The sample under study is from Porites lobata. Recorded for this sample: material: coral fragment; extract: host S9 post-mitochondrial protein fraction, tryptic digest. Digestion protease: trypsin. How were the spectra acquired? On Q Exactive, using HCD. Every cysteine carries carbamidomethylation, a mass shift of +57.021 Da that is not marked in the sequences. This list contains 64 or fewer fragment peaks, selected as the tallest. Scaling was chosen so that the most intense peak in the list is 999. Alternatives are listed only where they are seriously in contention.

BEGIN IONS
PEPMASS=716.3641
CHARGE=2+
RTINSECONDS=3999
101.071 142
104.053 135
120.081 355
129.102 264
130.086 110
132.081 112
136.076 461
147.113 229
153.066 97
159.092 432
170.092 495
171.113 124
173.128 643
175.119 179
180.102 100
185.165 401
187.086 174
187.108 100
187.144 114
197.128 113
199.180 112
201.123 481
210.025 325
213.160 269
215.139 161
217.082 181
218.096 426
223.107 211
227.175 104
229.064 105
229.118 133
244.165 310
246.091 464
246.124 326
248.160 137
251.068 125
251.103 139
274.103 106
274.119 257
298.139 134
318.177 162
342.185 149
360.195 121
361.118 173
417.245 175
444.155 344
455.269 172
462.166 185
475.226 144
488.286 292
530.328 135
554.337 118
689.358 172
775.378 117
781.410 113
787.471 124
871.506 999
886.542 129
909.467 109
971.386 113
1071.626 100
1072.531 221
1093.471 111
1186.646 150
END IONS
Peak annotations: y1+ +K 147.113, y2+ +T 248.160, y7+ 781.410, y8+ +Q 909.467, y9+ +Y 1072.531, b2+ +VL 213.160, b3+ +M(ox) 360.195, y1-H2O+ 129.102, y1-NH3+ 130.086, b3-H2O+ 342.185, a2+ 185.165, immonium Q 101.071, immonium M 104.053, immonium F 120.081, immonium Y 136.076
Leading candidate: VLM(ox)YQDFSALTK [0.95]
Monoisotopic mass: 1430.7116 Da
Precursor error: +1.5 ppm
Explained intensity: 23%
Backbone bonds with an ion: 6 of 11
Likely interfering peptide: NMDTVPMILVGNK, charge 2, m/z 716.37; its peaks: b2+ 246.091, y3+ 318.177, b3+ 361.118, y4+ 417.245, b4+ 462.166, y5+ 530.328, y8+ 871.506, y10+ 1071.626, y11+ 1186.646